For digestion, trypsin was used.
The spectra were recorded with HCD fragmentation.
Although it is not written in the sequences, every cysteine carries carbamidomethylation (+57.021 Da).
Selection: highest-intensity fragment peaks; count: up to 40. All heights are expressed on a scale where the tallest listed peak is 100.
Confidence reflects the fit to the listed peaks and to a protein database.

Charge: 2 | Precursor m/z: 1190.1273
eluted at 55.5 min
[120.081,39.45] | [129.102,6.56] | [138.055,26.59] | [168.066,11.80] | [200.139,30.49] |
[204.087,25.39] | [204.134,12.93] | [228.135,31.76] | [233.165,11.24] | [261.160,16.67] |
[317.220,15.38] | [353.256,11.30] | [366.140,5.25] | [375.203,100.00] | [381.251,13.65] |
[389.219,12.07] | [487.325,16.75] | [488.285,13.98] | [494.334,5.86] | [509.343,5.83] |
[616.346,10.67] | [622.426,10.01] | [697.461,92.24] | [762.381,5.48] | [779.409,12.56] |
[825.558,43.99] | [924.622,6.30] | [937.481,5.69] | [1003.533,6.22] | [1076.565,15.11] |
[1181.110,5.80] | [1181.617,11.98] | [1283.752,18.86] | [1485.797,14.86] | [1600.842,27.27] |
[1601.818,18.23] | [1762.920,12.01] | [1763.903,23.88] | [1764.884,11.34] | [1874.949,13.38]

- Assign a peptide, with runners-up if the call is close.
  NLFLQYN[+0.9840]SDNNMVKPLGLLGK
Match probability: 99%

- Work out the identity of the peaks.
  204.134: y2, 317.220: y3, 487.325: y5, 697.461: y7, 825.558: y8, 924.622: y9, 1283.752: y12, 1600.842: y15, 1763.903: y16, 1076.565: y19(2+), 228.135: b2, 375.203: b3, 488.285: b4, 616.346: b5, 779.409: b6, 129.102: y1-18, 1874.949: y17-17, 937.481: y17-18(2+), 762.381: b6-17, 200.139: a2, 1181.110: precursor-18(2+), 1181.617: precursor-17(2+), 233.165: int LF-28, 261.160: int LF, 381.251: int PLGL, 389.219: int FLQ, 494.334: int PLGLL, 120.081: immonium F

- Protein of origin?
  Retinoic acid early transcript 1E (RAET1E, Q8TD07), residues 59 to 79.